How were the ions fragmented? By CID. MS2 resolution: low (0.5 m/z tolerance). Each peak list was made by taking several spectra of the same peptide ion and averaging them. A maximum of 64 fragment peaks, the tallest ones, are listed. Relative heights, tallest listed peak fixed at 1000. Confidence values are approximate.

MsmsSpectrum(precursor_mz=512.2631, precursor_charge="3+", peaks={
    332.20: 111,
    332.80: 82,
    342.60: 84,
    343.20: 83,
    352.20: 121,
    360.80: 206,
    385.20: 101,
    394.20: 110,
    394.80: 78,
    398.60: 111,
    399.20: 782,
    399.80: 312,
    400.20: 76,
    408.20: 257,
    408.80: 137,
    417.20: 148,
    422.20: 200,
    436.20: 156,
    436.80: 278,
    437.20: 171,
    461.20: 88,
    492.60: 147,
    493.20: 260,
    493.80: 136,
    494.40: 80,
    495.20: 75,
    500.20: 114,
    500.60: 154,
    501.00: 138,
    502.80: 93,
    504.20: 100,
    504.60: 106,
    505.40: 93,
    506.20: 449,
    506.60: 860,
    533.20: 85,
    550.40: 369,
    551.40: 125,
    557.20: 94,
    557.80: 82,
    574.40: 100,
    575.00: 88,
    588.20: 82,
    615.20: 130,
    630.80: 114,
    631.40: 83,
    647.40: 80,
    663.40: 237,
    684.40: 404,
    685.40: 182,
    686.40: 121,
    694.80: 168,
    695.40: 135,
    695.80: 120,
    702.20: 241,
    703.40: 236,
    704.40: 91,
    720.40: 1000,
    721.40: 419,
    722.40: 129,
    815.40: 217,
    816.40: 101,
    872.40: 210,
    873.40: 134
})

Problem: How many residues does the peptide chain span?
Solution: The peptide has 13 residues.

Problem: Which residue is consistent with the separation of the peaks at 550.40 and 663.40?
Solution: For a gap of 113.00, the match is leucine or isoleucine (L/I), with residue mass 113.08.

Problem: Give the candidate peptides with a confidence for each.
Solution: IEDEQSLGIQFQK
Match confidence: firm

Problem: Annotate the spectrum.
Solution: 360.80 [y6^2], 399.20 [b7-H2O^2], 408.20 [b7^2], 417.20 [y7^2], 422.20 [y3], 436.80 [b8^2], 493.20 [b9^2], 506.60 [precursor-H2O^3], 550.40 [y4], 551.40 [y4 isotope], 615.20 [b5], 630.80 [b11^2], 663.40 [y5], 694.80 [b12^2], 702.20 [b6], 720.40 [y6], 721.40 [y6 isotope], 815.40 [b7], 816.40 [b7 isotope], 872.40 [b8], 873.40 [b8 isotope]

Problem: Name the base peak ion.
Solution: Assignment for m/z 720.40: y6, i.e. the last 6 residues (GIQFQK), charge 1+.

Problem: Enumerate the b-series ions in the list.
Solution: b5, b6, b7, b8, b9, b11 and b12.